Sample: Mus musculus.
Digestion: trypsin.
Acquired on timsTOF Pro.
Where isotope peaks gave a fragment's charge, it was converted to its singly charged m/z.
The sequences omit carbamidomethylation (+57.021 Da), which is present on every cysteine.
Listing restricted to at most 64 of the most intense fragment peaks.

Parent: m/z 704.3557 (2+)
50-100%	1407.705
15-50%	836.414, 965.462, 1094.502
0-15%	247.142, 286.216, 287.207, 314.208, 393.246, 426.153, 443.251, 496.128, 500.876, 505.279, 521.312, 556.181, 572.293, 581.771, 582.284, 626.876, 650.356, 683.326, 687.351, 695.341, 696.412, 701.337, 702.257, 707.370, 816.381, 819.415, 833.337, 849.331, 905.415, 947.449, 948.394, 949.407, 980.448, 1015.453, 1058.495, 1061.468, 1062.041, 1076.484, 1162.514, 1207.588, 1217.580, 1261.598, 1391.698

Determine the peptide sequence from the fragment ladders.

The uncharged mass of the precursor at m/z 704.3557 (2+) is 1406.697 Da.

y ions, from the C-terminus, starting at water plus a proton (19.018):
y(n) 393.246: +374.228 = an unassigned stretch
y(n) 521.312: +128.066 = Q
y(n) 650.356: +129.044 = E
y(n) 707.370: +57.014 = G
y(n) 836.414: +129.044 = E
y(n) 965.462: +129.048 = E
y(n) 1094.502: +129.040 = E
y(n) 1207.588: +113.086 = L/I
MH+ - last y ion: 200.12 = a gap that fits L/I + S, or T + V (order open)

b series, N-terminal end first, starting from the mass of a proton (1.007):
b(n) 314.208: +313.201 = an unassigned stretch
b(n) 443.251: +129.043 = E
b(n) 572.293: +129.042 = E
b(n) 701.337: +129.044 = E
b(n) 1015.453: +314.116 = an unassigned stretch
b(n) 1162.514: +147.061 = F
b(n) 1261.598: +99.084 = V
From the last b ion to the whole peptide (MH+ - H2O): 128.10 = K

From these steps alone: [200.12 Da]LEEEGEQFVK. Read L as L or I.

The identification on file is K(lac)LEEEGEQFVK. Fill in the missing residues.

200.12 = K(lac) (calculated 200.116)
Its calculated mass is 1406.693 Da, and the precursor gives 1406.697.

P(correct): 90%
Fragment assignments: 247.142 -> int(FV), 286.216 -> a2, 314.208 -> b2, 393.246 -> y3, 443.251 -> b3, 521.312 -> y4, 572.293 -> b4, 581.771 -> b9++, 650.356 -> y5, 683.326 -> b5-H2O, 695.341 -> p-H2O++, 701.337 -> b5, 707.370 -> y6, 836.414 -> y7, 947.449 -> y8-H2O, 965.462 -> y8, 1015.453 -> b8, 1076.484 -> y9-H2O, 1094.502 -> y9, 1162.514 -> b9, 1207.588 -> y10, 1261.598 -> b10, 1407.705 -> p